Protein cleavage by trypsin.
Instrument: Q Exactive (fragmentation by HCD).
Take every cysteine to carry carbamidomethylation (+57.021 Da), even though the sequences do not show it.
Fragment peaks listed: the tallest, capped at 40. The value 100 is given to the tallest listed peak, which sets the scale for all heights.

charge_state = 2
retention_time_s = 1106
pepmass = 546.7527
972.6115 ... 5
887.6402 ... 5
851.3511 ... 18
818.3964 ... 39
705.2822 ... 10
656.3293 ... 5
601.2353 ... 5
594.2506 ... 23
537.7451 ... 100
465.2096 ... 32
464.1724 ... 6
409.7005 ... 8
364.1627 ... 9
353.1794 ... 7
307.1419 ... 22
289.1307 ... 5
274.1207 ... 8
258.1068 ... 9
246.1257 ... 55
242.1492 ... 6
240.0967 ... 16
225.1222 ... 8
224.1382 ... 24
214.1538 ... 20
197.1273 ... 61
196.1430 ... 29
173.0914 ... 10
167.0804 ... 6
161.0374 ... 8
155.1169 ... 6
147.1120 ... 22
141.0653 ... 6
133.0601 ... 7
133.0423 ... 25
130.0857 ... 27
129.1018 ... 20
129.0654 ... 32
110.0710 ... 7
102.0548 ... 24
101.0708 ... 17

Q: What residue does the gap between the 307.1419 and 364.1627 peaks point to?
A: gap=57.0208; residue=glycine (G); residue mass=57.0215

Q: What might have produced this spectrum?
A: {"QLEQETGCK": "99%"}

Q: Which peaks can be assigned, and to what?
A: {"precursor-H2O++": 537.75, "y4+": 465.21, "y1-NH3+": 130.09, "immonium C(cam)": 133.04, "b2-H2O+": 224.14, "immonium E": 102.05, "y5+": 594.25, "y1+": 147.11, "y2+": 307.14, "y1-H2O+": 129.10, "a2+": 214.15, "y7+": 851.35, "a1+": 101.07, "internal-EQ-H2O": 240.10, "y6-NH3+": 705.28, "y3+": 364.16, "internal-EQ": 258.11, "b2-NH3+": 225.12, "b3-H2O+": 353.18, "b2+": 242.15, "y2-H2O+": 289.13}

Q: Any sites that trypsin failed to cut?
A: There are none.

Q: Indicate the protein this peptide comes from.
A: BMA-ASD-2 (bma-asd-2, A0A0K0JKU9), residues 132 to 140 (other genes whose proteins hold it: 1).